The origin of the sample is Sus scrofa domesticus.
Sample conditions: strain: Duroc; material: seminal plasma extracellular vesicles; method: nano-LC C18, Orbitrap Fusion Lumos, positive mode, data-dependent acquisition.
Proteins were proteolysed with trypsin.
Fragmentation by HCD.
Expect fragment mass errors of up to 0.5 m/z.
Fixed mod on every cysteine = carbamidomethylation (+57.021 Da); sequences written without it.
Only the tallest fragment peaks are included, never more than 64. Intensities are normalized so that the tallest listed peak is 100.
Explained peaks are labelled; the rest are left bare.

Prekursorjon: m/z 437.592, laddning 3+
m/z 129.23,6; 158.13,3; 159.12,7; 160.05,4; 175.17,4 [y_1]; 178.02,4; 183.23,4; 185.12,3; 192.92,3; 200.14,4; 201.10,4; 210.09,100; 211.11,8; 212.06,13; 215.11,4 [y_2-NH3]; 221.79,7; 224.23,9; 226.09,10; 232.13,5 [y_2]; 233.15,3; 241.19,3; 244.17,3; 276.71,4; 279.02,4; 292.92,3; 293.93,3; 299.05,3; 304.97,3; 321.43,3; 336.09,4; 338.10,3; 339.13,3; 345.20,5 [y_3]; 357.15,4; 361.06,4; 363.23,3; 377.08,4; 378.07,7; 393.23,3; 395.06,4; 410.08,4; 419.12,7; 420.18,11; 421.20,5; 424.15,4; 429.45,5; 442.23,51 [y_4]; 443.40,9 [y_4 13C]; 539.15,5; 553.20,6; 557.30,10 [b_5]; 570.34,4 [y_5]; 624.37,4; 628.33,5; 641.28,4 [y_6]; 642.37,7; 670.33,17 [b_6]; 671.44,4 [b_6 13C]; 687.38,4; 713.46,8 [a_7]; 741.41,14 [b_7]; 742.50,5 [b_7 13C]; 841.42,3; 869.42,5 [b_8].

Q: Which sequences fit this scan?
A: IREGTLAQPLGR
Match probability: 99%
Other possibilities: n/a

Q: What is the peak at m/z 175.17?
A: Assignment for m/z 175.17: y_1, i.e. the last residue (R), charge 1+.

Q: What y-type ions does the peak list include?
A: y1, y2, y3, y4, y5 and y6.

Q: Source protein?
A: L-fucose dehydrogenase (BCAT2, A0A8D0HX56), residues 206 to 217.